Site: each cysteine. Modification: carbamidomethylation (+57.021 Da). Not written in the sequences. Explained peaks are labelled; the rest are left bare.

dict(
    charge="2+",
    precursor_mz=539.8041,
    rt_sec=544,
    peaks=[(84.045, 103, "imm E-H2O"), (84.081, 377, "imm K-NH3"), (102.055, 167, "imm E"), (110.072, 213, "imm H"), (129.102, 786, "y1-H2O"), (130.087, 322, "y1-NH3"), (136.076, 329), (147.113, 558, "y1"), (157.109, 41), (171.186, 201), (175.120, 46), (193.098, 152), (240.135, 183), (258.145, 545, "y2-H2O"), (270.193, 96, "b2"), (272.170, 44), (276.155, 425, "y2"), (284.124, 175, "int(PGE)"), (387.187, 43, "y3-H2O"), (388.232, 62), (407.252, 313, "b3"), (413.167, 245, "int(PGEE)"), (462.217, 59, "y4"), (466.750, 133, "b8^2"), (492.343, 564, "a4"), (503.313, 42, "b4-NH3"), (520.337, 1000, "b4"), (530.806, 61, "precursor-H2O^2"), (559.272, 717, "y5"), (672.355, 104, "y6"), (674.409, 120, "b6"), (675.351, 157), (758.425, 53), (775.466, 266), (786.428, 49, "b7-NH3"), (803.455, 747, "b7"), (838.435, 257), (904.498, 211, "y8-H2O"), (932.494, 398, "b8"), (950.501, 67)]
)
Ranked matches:
  RLHLPGEEK: almost certain
Chemical formula: C47H79N15O14
Calculated mass: 1077.5931 Da
Matched intensity: 82%
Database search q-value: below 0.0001
Precursor neutral mass: 1077.594 Da
Order taken from the database: R1-L2

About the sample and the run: Origin (species): Sordaria macrospora. Sample conditions: strain: R19027 (wild type); genotype: wild type; genome: PRJNA391581; material: mycelium; time: 7 days; medium: BMM liquid medium; method: trypsin digestion, pH 8. Protease used: trypsin.